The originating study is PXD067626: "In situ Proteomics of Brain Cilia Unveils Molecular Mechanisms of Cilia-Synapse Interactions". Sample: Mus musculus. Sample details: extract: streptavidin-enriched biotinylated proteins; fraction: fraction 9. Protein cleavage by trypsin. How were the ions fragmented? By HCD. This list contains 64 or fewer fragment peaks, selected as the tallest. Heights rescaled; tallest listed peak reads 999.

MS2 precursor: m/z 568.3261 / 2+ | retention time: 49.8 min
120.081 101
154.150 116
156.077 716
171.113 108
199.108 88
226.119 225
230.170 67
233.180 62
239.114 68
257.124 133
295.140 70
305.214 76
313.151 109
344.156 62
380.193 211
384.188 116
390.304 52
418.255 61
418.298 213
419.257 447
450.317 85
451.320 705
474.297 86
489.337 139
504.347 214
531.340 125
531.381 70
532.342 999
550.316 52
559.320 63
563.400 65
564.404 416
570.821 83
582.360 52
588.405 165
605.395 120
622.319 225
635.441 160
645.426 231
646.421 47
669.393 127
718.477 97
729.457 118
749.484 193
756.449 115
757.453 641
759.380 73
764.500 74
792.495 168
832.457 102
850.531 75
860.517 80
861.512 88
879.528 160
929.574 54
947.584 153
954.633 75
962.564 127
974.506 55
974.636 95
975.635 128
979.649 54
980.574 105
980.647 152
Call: [TMTpro]-LAVGFSTH (secure, 99%)
Modified residues: a TMTpro tag on the N-terminus
Molecular formula: C46[13C]7H83N11[15N]2O14
Monoisotopic mass: 1134.6358 Da
Matched intensity: 27%
Cleavages seen: 7 of 7
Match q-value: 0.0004
Precursor neutral mass: 1134.638 Da
Order not shown by the fragments: none
Peak assignments:
y1 156.08
y2 257.12
y3 344.16
b1 418.30
b2 489.34
b3 588.41
b4 645.43
b5 792.50
b6 879.53
b7 980.57
y2-H2O 239.11
b6-H2O 861.51
b7-H2O 962.56
a1 390.30
a5 764.50
p-H2O++ 559.32
Imm-F 120.08
intact tag 305.21